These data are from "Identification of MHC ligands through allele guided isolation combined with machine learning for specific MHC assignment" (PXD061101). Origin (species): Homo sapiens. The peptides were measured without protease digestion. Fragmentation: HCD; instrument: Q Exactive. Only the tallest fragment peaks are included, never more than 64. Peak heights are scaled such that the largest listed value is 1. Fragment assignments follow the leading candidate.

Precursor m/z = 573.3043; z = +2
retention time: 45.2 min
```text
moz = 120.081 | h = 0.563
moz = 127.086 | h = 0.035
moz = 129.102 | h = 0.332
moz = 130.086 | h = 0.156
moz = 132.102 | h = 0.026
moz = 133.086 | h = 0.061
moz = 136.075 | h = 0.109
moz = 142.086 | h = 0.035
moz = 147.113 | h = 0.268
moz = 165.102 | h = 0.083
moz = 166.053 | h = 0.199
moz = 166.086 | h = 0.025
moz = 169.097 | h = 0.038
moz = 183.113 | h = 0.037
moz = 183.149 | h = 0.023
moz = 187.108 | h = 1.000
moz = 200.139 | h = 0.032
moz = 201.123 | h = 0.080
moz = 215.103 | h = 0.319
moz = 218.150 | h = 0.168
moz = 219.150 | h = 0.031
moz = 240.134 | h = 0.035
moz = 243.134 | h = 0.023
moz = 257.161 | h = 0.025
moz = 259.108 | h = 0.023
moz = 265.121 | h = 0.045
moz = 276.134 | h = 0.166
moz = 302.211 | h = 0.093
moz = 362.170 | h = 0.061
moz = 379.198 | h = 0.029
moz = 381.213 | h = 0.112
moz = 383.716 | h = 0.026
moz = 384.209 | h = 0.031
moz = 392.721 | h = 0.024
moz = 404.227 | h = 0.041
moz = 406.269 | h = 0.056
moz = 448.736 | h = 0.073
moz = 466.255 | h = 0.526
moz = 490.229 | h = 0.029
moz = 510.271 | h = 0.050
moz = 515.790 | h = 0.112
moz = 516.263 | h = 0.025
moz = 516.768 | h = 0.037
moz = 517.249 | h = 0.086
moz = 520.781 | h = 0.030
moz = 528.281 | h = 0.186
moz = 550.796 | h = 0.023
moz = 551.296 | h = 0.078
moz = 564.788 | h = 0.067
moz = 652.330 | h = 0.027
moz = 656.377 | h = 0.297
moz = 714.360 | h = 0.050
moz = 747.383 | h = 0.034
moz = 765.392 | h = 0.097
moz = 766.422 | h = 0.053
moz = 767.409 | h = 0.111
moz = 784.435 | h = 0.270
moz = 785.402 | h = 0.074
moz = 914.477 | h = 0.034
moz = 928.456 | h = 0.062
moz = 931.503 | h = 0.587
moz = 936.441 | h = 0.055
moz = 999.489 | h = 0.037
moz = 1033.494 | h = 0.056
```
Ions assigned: y1 +K at 147.113; y2 +A at 218.150; y3 +Y at 381.213; y4 +F at 528.281; y5 +K at 656.377; y6 +Q at 784.435; y6^2 at 392.721; y7 +F at 931.503; y7^2 at 466.255; y8^2 +V at 515.790; b2 +DV at 215.103; b3 +F at 362.170; b4 +Q at 490.229; b6 +KF at 765.392; b7 +Y at 928.456; b8 +A at 999.489; y1-H2O at 129.102; y1-NH3 at 130.086; y2-H2O at 200.139; y2-NH3 at 201.123; y4-H2O at 510.271; y6-NH3 at 767.409; y6-NH3^2 at 384.209; y7-NH3 at 914.477; b6-H2O at 747.383; a2 at 187.108; parent-NH3^2 at 564.788; internal QK at 257.161; internal FQ at 276.134; internal FQK at 404.227; internal FQKF at 551.296; immonium F at 120.081; immonium Y at 136.075
Putative peptide: DVFQKFYAK [99%]
PTMs: none | Molecular formula: C56H80N12O14 | Calculated monoisotopic mass: 1144.5917 Da | Mass error: +2.1 ppm | Matched intensity: 80% | Source protein: Cullin-1 (CUL1, Q13616) | Organism: Homo sapiens | Observed mass: 1144.594 Da